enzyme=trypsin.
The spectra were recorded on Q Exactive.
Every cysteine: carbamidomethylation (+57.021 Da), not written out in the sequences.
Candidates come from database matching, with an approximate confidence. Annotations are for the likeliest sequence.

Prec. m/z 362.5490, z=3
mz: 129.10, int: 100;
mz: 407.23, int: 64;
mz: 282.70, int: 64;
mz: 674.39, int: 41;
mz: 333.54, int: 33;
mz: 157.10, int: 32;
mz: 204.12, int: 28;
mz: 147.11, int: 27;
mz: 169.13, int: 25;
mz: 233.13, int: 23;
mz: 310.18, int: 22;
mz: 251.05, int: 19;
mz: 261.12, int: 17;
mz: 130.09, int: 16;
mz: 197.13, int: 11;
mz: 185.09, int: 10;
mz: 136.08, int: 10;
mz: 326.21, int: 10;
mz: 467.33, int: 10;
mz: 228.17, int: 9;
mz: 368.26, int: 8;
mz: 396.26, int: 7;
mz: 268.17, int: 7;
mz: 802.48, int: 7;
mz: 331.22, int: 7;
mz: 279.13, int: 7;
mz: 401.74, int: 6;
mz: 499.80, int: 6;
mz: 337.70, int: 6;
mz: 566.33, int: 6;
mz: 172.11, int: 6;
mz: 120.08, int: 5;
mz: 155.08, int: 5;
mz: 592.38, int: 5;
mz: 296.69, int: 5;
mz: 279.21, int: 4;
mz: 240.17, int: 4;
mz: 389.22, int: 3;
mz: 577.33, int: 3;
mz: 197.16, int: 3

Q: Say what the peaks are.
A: 147.11: y1 | 310.18: y2 | 407.23: y3 | 204.12: y3^2 | 577.33: y5 | 674.39: y6 | 337.70: y6^2 | 802.48: y7 | 401.74: y7^2 | 268.17: y7^3 | 499.80: y9^2 | 333.54: y9^3 | 185.09: b2 | 566.33: b6 | 129.10: y1-18 | 130.09: y1-17 | 389.22: y3-18 | 157.10: a2 | 155.08: int PG | 169.13: int PV-28 | 197.13: int PV | 228.17: int VK | 233.13: int PY-28 | 261.12: int PY | 396.26: int KPGI | 592.38: int PVKPGI | 136.08: imm Y

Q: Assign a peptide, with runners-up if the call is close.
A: SPVKPGIPYK - 0.99